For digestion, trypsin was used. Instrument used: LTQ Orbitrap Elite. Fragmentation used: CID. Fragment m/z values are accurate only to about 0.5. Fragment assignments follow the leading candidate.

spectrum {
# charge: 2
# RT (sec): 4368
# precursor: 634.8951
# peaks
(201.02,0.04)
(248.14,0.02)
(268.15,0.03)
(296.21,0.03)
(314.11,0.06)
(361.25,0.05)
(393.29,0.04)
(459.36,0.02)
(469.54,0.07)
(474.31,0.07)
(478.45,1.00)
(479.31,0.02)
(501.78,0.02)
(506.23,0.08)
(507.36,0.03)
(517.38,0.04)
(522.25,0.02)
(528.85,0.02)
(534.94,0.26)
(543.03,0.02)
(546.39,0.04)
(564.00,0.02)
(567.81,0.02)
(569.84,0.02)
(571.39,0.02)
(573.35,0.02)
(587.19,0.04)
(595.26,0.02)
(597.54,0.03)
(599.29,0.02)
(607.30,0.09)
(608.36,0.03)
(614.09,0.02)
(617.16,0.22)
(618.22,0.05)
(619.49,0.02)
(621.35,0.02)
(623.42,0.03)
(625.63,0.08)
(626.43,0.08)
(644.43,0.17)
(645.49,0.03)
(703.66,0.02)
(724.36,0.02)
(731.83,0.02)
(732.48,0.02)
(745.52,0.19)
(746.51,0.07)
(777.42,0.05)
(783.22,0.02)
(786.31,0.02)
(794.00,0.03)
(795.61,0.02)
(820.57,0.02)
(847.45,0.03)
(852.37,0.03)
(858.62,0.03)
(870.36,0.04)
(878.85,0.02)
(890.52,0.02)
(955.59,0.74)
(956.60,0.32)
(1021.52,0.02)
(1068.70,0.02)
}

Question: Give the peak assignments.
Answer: y2 +TK at 248.14, y3 +L at 361.25, y4 +I at 474.31, y6 +GI at 644.43, y7 +T at 745.52, y8 +L at 858.62, y9 +P at 955.59, y9 2+ at 478.45, y10 +L at 1068.70, y10 2+ at 534.94, b2 +EA at 201.02, b3 +L at 314.11, b3-H2O at 296.21, b4-H2O at 393.29, b5-H2O at 506.23, b6-H2O at 607.30, b8-H2O at 777.42, b9-H2O at 890.52, b5-H2O M+1 at 507.36, b6-H2O M+1 at 608.36, y6 M+1 at 645.49, y7 M+1 at 746.51, y9 M+1 at 956.60

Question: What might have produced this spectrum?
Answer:
#1 EALPLTGIILTK (0.99)